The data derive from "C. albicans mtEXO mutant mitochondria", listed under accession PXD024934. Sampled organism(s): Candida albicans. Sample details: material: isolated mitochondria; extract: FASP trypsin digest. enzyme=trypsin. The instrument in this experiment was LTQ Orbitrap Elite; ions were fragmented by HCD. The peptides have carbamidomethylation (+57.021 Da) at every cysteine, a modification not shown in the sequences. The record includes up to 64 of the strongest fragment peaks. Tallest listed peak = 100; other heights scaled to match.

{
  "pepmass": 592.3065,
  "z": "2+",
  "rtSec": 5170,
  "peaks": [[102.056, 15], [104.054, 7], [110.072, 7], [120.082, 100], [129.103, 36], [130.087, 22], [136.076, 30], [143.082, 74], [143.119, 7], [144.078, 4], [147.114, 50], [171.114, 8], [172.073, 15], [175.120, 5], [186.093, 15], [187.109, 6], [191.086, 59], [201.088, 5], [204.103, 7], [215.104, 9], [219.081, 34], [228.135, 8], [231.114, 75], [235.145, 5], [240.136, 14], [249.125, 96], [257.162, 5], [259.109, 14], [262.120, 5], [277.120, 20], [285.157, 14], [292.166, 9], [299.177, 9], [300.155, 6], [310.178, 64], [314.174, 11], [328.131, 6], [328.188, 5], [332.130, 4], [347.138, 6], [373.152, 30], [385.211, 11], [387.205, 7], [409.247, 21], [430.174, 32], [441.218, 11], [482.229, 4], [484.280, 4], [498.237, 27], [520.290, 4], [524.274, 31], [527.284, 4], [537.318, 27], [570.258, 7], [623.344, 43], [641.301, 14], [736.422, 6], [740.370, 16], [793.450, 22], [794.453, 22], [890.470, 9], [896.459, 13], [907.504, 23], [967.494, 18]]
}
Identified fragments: 147.114 y1 | 310.178 y2 | 409.247 y3 | 524.274 y4 | 623.344 y5 | 736.422 y6 | 793.450 y7 | 277.120 b2 | 129.103 y1-H2O | 130.087 y1-NH3 | 292.166 y2-H2O | 890.470 y8-NH3 | 259.109 b2-H2O | 373.152 b3-H2O | 430.174 b4-H2O | 102.056 a1 | 249.125 a2 | 143.119 int(GL-CO) | 144.078 int(NG-CO) | 171.114 int(GL) | 172.073 int(NG) | 187.109 int(VD-CO) | 215.104 int(VD) | 262.120 int(FN) | 285.157 int(NGL) | 314.174 int(VDV) | 328.188 int(LVD) | 385.211 int(GLVD) | 120.082 F immonium | 136.076 Y immonium | 794.453 y7 isotope
Best hit: EFNGLVDVYK, probability 99%
Calculated monoisotopic mass: 1182.5921 Da | Precursor mass error: +5.4 ppm | Share of listed intensity explained: 59% | Bonds covered: 8 of 9 | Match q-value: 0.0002 | Precursor neutral mass: 1182.598 Da
Further peaks fit a co-eluting peptide: SMAGVVAEMYK/2 at m/z 593.29, with 219.081 b2 | 347.138 b4 | 441.218 y3 | 641.301 y5 | 740.370 y6 | 896.459 y8 | 967.494 y9